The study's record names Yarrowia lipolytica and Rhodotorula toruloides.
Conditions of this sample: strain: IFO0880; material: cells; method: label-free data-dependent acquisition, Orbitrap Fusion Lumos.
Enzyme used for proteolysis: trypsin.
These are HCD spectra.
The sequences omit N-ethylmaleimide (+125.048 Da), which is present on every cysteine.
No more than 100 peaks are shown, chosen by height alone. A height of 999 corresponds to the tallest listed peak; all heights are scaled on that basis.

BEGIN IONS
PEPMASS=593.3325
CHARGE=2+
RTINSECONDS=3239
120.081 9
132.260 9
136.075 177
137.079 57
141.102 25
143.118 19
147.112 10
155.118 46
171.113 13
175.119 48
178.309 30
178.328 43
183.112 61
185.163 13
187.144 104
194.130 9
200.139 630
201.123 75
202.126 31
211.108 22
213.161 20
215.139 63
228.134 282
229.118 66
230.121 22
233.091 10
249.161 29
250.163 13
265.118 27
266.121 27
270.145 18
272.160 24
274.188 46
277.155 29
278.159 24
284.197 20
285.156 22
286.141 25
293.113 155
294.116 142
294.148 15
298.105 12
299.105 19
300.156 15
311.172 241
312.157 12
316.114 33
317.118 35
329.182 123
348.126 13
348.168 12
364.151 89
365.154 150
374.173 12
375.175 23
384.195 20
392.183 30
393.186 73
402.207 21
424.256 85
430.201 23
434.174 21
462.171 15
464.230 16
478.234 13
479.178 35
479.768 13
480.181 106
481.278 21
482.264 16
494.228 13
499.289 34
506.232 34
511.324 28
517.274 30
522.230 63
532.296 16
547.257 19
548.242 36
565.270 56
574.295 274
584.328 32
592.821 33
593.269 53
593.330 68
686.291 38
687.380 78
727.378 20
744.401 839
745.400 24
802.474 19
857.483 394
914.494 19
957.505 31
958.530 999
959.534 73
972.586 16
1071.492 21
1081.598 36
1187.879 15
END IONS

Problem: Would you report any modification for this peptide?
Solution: Negative.

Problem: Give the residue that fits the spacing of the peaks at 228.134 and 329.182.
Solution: The difference is 101.048, which corresponds to threonine (T), residue mass 101.048.

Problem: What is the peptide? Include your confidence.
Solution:
- NITIGIGNEVR (0.99)

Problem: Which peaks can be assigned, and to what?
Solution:
| m/z | ion |
|---|---|
| 143.118 | internal-IG-CO |
| 171.113 | internal-IG |
| 175.119 | y1 |
| 187.144 | internal-IT-CO |
| 200.139 | a2 |
| 201.123 | internal-EV-CO |
| 211.108 | b2-NH3 |
| 215.139 | internal-IT |
| 228.134 | b2 |
| 229.118 | internal-EV |
| 230.121 | internal-EV+i |
| 272.160 | internal-TIG |
| 274.188 | y2 |
| 284.197 | internal-IGI |
| 285.156 | internal-IGN |
| 311.172 | b3-H2O |
| 312.157 | b3-NH3 |
| 329.182 | b3 |
| 424.256 | b4-H2O |
| 479.768 | y9²⁺ |
| 481.278 | b5-H2O |
| 482.264 | b5-NH3 |
| 499.289 | b5 |
| 517.274 | y4 |
| 574.295 | y5 |
| 584.328 | parent-H2O²⁺ |
| 593.330 | parent²⁺ |
| 687.380 | y6 |
| 727.378 | y7-NH3 |
| 744.401 | y7 |
| 745.400 | y7+i |
| 857.483 | y8 |
| 958.530 | y9 |
| 959.534 | y9+i |